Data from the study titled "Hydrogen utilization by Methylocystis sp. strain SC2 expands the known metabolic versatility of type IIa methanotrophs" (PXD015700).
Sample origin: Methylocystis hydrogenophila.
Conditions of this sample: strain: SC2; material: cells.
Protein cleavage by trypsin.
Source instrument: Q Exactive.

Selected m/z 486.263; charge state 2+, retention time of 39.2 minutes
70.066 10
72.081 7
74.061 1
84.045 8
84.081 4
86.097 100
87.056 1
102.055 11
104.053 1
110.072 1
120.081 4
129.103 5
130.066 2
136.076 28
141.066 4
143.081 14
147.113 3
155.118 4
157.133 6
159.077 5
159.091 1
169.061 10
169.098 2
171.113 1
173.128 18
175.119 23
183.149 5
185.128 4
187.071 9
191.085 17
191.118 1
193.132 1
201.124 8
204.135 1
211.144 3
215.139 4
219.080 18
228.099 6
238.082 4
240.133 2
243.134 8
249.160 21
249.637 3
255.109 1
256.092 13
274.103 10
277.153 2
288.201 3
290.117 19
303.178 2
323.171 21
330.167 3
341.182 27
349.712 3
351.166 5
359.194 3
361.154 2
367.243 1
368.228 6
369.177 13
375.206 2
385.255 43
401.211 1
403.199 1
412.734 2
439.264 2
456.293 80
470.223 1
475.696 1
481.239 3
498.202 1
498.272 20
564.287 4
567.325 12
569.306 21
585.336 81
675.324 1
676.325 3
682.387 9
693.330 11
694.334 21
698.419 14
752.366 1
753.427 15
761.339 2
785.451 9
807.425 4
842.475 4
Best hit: EGSLEAPIR (prob. 99%)
Modifications: none | Calculated monoisotopic mass: 970.5084 Da | Bonds covered: 8 of 8 | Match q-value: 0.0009 | Precursor neutral mass: 970.511 Da
Peak identities: 70.066 = imm P | 84.045 = imm E-H2O | 86.097 = imm L/I | 102.055 = a1 | 159.077 = a2 | 169.061 = b2-H2O | 169.098 = internal AP | 173.128 = internal SL-CO | 175.119 = y1 | 183.149 = internal PI-CO | 187.071 = b2 | 201.124 = internal SL | 211.144 = internal PI | 215.139 = internal LE-CO | 243.134 = internal LE | 256.092 = b3-H2O | 274.103 = b3 | 288.201 = y2 | 330.167 = internal SLE | 349.712 = y6²⁺ | 367.243 = y3-H2O | 368.228 = y3-NH3 | 369.177 = b4-H2O | 385.255 = y3 | 412.734 = y8-H2O²⁺ | 439.264 = y4-NH3 | 456.293 = y4 | 567.325 = y5-H2O | 585.336 = y5 | 698.419 = y6 | 785.451 = y7 | 842.475 = y8